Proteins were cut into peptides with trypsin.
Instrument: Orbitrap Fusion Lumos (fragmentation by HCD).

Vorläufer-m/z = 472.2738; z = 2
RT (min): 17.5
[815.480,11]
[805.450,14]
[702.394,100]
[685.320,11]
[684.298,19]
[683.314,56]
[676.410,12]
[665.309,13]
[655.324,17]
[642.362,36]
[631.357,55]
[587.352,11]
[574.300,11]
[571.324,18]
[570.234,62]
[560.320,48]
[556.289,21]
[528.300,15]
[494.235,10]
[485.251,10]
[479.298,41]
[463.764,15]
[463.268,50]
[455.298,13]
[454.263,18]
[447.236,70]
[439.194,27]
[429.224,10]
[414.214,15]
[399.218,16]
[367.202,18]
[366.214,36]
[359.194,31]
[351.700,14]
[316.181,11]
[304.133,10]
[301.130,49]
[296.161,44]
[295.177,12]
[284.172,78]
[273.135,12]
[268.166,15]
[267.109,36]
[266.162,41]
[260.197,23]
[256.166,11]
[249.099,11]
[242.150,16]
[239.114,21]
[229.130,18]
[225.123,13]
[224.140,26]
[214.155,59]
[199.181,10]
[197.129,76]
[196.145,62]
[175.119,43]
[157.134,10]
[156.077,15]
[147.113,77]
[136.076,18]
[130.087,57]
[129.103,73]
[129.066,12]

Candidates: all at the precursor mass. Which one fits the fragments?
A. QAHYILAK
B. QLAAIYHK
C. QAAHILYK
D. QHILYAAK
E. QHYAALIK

Selected: B, QLAAIYHK.

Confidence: confident
Identified fragments:
| m/z | ion |
|---|---|
| 129.10 | y1-H2O |
| 130.09 | y1-NH3 |
| 136.08 | imm Y |
| 147.11 | y1 |
| 214.16 | a2 |
| 224.14 | b2-H2O |
| 225.12 | b2-NH3 |
| 242.15 | b2 |
| 256.17 | internal LAA |
| 266.16 | y2-H2O |
| 273.14 | internal YH-CO |
| 284.17 | y2 |
| 295.18 | b3-H2O |
| 296.16 | b3-NH3 |
| 301.13 | internal YH |
| 316.18 | y5++ |
| 351.70 | y6++ |
| 366.21 | b4-H2O |
| 367.20 | b4-NH3 |
| 399.22 | b7++ |
| 414.21 | internal IYH |
| 429.22 | y3-H2O |
| 447.24 | y3 |
| 463.27 | precursor-H2O++ |
| 463.76 | precursor-NH3++ |
| 479.30 | b5-H2O |
| 485.25 | internal AIYH |
| 560.32 | y4 |
| 631.36 | y5 |
| 642.36 | b6-H2O |
| 702.39 | y6 |
| 815.48 | y7 |
Looks chimeric with: HETAMLIK, 2+, precursor 471.76. Ions: y2 260.20, b2 267.11, b4 439.19, b5 570.23, y6 676.41, b6 683.31, y7 805.45